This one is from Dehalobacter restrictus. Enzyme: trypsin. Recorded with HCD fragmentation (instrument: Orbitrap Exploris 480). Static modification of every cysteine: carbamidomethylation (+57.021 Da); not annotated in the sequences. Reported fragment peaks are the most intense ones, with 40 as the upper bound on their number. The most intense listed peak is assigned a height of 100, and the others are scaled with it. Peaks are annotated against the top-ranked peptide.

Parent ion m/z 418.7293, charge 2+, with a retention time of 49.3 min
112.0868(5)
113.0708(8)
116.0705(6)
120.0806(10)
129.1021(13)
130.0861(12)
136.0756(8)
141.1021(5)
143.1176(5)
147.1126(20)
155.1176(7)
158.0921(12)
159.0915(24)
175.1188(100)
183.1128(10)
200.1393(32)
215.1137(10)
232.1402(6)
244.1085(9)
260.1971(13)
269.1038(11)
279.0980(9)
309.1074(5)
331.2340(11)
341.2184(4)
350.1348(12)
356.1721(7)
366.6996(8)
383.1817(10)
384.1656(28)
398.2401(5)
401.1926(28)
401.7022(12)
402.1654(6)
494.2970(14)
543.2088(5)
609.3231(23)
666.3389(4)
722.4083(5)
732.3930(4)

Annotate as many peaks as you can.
{"200.14": "a2+", "609.32": "y5+", "147.11": "y1+", "494.30": "y4+", "129.10": "y1-H2O+", "260.20": "y2+", "350.13": "int(DYA)", "130.09": "y1-NH3+", "331.23": "y3+", "136.08": "immonium Y", "722.41": "y6+"}

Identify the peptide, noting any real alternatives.
NLDYALK - 0.99

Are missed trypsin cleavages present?
None present.

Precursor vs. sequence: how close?
Theoretical m/z = 418.7293, thus error = +0.1 ppm.

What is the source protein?
M20/M25/M40 family metallo-hydrolase (GQ588_01350, A0A857DDU2), residues 148 to 154.